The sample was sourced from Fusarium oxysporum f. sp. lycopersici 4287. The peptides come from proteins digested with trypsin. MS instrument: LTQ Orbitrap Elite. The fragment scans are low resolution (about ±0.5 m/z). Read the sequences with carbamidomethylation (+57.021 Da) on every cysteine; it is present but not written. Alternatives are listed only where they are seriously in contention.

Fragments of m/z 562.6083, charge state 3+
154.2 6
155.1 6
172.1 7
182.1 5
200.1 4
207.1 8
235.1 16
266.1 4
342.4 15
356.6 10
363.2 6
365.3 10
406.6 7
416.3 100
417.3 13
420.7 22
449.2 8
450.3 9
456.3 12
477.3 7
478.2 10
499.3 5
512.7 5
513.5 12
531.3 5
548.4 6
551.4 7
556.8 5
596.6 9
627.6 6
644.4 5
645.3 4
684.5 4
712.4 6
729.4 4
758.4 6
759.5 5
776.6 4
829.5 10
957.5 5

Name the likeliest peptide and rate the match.
QAASHPHQANLDPSGR, confident, 99%

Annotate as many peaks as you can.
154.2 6 none
155.1 6 none
172.1 7 a2
182.1 5 b2-18
200.1 4 b2
207.1 8 none
235.1 16 none
266.1 4 none
342.4 15 none
356.6 10 none
363.2 6 none
365.3 10 b7^2+
406.6 7 none
416.3 100 y4
417.3 13 y4 M+1
420.7 22 b8-18^2+ or b8-17^2+
449.2 8 none
450.3 9 none
456.3 12 none
477.3 7 b5-18
478.2 10 b5-17
499.3 5 none
512.7 5 none
513.5 12 none
531.3 5 y5
548.4 6 none
551.4 7 none
556.8 5 precursor-18^3+
596.6 9 y11^2+
627.6 6 none
644.4 5 y6
645.3 4 none
684.5 4 b13^2+
712.4 6 b7-17
729.4 4 b7
758.4 6 y7
759.5 5 none
776.6 4 none
829.5 10 y8
957.5 5 y9